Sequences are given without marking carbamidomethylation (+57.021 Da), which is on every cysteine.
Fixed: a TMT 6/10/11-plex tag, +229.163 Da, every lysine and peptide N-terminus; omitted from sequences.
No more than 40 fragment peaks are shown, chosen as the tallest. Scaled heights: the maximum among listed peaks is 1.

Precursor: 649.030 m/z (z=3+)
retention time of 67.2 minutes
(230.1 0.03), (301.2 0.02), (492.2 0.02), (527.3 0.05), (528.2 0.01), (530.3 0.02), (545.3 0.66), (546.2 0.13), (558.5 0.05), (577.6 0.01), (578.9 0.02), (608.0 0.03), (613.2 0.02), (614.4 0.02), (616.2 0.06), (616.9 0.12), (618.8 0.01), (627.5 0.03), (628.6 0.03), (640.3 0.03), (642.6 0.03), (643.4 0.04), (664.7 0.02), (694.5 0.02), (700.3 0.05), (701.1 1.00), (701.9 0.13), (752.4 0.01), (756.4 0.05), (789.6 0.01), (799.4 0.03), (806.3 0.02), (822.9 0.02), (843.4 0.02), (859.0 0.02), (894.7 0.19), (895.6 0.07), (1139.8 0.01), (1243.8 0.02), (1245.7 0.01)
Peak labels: 545.3 -> y5, 694.5 -> y11^2, 822.9 -> y14^2, 301.2 -> b1, 558.5 -> b4, 799.4 -> b7, 578.9 -> b8^2, 701.1 -> b10^2, 527.3 -> y5-H2O, 627.5 -> b5-H2O, 528.2 -> y5-H2O 13C, 546.2 -> y5 13C
Plausible peptides:
1) AGTVSPGKEDPVSSR (prob. 0.90)
Mods: only the fixed ones
Formula: C77[13C]8H143N21[15N]2O28
Theoretical neutral mass: 1944.0682 Da
Backbone bonds with an ion: 5 of 14
Organism: Homo sapiens
Neutral mass: 1944.068 Da

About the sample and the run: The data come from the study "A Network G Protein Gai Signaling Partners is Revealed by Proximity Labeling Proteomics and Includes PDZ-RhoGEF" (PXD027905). Sample origin: Homo sapiens. Proteolytic enzyme: trypsin. Acquired on Orbitrap Fusion with CID. Fragment masses are of low resolution, good to about 0.5 m/z.